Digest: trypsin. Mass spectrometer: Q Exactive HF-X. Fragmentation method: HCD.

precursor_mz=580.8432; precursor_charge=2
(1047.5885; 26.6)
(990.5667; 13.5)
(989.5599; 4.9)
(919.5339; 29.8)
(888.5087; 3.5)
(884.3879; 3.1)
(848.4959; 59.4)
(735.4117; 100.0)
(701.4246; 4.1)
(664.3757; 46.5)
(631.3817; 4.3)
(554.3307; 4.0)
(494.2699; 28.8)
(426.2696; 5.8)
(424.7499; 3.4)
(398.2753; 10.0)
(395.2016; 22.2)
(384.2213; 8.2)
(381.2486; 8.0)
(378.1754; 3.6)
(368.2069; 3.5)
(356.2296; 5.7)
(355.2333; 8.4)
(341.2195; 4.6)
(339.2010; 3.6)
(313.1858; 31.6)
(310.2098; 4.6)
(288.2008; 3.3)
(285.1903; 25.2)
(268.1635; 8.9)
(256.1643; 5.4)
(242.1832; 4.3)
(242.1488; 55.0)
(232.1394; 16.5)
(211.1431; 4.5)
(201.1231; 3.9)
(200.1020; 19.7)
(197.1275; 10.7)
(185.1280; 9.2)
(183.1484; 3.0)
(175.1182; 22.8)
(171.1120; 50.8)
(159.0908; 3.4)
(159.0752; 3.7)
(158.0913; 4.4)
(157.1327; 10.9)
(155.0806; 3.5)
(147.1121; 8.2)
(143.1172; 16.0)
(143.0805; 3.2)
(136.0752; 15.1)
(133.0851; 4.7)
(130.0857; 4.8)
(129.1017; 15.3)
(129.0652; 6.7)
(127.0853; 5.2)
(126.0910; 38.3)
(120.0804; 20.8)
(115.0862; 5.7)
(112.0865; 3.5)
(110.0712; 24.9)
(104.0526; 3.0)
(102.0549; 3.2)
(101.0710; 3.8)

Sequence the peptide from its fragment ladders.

The 2+ precursor at m/z 580.8432 corresponds to a neutral mass of 1159.672 Da.

The y series is read from the C-terminus and starts from water plus a proton (19.018):
y1 175.1182: +156.1004 = R
y2 232.1394: +57.0212 = G
y3 395.2016: +163.0622 = Y
y4 494.2699: +99.0683 = V
y ion 664.3757: +170.1058 = maybe A + V, or G + L/I; order not shown
y ion 735.4117: +71.0360 = A
y ion 848.4959: +113.0842 = L/I
y ion 919.5339: +71.0380 = A
y ion 990.5667: +71.0328 = A
y ion 1047.5885: +57.0218 = G
Subtracting the last y ion from MH+: 113.09 = L/I

b ladder from the N-terminus, baseline proton = 1.007:
b2 171.1120: +170.1047 = maybe A + V, or G + L/I; order not shown
b3 242.1488: +71.0368 = A
b4 313.1858: +71.0370 = A
b5 426.2696: +113.0838 = L/I

Combined: LGAALA[gap 170.1058]VYGR. These steps give only the mass of each gap. L is written for L/I.

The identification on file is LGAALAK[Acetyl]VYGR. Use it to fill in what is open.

Gap 170.1058 -> K[Acetyl] (170.106)
Total: 1159.671 Da calculated, 1159.672 Da from the precursor.

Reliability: secure
Annotated peaks: y1 = 175.1182; y2 = 232.1394; y3 = 395.2016; y4 = 494.2699; y5 = 664.3757; y6 = 735.4117; y6++ = 368.2069; y7 = 848.4959; y7++ = 424.7499; y8 = 919.5339; y9 = 990.5667; y10 = 1047.5885; b2 = 171.1120; b3 = 242.1488; b4 = 313.1858; b5 = 426.2696; y1-NH3 = 158.0913; y3-NH3 = 378.1754; a2 = 143.1172; a4 = 285.1903; a5 = 398.2753; int. GA-CO = 101.0710; int. AA-CO = 115.0862; int. GA = 129.0652; int. AA = 143.0805; int. AL-CO = 157.1327; int. AL = 185.1280; int. GAA = 200.1020; int. AAL = 256.1643; int. AK[Acetyl]V = 341.2195; int. LAK[Acetyl] = 355.2333; imm. R-NH3 = 112.0865; imm. K(ac)-NH3 = 126.0910; imm. Y = 136.0752